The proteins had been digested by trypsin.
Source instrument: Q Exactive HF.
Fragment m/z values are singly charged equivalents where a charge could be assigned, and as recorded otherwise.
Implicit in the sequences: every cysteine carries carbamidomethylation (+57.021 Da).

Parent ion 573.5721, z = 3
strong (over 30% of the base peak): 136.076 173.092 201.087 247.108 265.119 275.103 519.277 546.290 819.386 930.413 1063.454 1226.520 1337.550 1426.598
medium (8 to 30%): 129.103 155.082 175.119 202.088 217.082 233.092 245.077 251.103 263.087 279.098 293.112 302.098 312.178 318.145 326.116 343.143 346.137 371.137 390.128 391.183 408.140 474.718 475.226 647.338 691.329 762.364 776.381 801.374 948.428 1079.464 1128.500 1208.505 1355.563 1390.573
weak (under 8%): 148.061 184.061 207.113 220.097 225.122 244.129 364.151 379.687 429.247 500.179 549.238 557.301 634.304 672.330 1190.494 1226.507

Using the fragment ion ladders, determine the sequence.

The precursor appears at m/z 573.5721 with charge 3+; its neutral mass is 1717.694 Da.

y ions read from the C-terminal end; the starting point is water plus a proton (19.018):
y1 148.061: +129.043 = E
y2 263.087: +115.026 = D
y3 391.183: +128.096 = K
y4 519.277: +128.094 = K
y5 634.304: +115.027 = D
y6 691.329: +57.025 = G
y7 762.364: +71.035 = A
y8 819.386: +57.022 = G
y9 948.428: +129.042 = E
y10 1063.454: +115.026 = D
y11 1226.520: +163.066 = Y
y12 1355.563: +129.043 = E
y13 1426.598: +71.035 = A
Step from the last y ion to MH+: 292.10 = a gap that may be E + Y (this step gives no order)

b series from the N-terminal end, starting value H+ (1.007):
b2 293.112: +292.105 = a gap that may be E + Y (this step gives no order)
b3 364.151: +71.039 = A

These singly charged ions give only part of the sequence: [292.105]AEYDEGAGDKKDE.

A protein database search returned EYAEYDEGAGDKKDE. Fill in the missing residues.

EY weighs 292.106, for the gap of 292.105.
Peptide mass: 1717.696 Da (calculated).

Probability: 99%
Fragment annotation: y1 148.061; y2 263.087; y3 391.183; y4 519.277; y5 634.304; y6 691.329; y7 762.364; y8 819.386; y9 948.428; y9(2+) 474.718; y10 1063.454; y11 1226.520; y12 1355.563; y13 1426.598; b2 293.112; b3 364.151; y2-18 245.077; y8-18 801.374; y9-18 930.413; y11-18 1208.505; y12-18 1337.550; b2-18 275.103; b3-18 346.137; a2 265.119; internal AE-28 173.092; internal AE 201.087; internal DK 244.129; internal YD-28 251.103; internal YD 279.098; internal DEG 302.098; internal EYD-18 390.128; internal EYD 408.140; internal GDKK 429.247; immonium Y 136.076